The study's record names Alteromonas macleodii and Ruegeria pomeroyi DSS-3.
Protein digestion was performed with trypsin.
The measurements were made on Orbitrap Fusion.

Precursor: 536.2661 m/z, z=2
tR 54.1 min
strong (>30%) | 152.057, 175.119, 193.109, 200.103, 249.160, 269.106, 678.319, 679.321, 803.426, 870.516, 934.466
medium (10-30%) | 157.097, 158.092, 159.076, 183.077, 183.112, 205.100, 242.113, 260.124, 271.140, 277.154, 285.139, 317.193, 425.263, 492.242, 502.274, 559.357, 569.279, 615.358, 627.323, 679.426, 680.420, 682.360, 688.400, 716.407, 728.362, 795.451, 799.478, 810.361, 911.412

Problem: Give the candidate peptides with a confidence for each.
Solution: HMDELLSAR
Match confidence: very high, 99%

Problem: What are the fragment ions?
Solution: 175.119 is y1+; 803.426 is y7+; 934.466 is y8+; 269.106 is b2+; 688.400 is y6+; 158.092 is y1-NH3+; 559.357 is y5+

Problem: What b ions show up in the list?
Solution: b2.

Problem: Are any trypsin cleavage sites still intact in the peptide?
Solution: The peptide contains none.

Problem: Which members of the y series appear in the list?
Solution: y1, y5, y6, y7 and y8.

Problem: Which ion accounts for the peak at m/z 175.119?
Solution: The ion observed at m/z 175.119 is y1+. It represents the last residue (R), charge 1+.